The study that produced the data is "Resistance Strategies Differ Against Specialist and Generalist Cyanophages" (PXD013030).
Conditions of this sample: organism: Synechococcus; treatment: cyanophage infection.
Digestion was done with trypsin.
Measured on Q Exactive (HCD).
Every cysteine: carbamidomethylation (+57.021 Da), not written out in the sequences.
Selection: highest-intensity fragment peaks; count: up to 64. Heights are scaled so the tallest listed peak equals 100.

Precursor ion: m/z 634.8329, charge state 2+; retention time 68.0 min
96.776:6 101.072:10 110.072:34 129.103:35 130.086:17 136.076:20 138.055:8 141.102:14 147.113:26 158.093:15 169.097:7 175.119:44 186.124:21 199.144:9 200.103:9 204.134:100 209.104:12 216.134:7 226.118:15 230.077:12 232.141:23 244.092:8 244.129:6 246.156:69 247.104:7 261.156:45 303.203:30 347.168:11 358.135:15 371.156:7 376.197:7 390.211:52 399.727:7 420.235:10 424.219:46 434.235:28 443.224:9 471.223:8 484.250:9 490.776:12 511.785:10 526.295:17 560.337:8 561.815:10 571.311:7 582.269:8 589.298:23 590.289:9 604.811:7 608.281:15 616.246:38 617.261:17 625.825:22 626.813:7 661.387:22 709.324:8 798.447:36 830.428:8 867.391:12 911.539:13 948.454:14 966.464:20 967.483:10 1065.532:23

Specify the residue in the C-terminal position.
Lysine [K].

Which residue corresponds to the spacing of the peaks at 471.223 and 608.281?
gap=137.058; residue=histidine (H); residue mass=137.059

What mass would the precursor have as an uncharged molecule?
M = (m/z − 1.00728) × 2 = 1267.651 Da.

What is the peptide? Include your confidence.
GGDQLHTGTVVGK (firm)

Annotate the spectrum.
y1 147.113, y2 204.134, y3 303.203, y6 560.337, y7 661.387, y8 798.447, y8^2 399.727, y9 911.539, b3 230.077, b4 358.135, b5 471.223, b6 608.281, b7 709.324, b9 867.391, b10 966.464, b11 1065.532, y1-H2O 129.103, y1-NH3 130.086, y2-H2O 186.124, y10-NH3^2 511.785, b10-H2O 948.454, a5 443.224, p-H2O^2 625.825, immonium Q 101.072, immonium H 110.072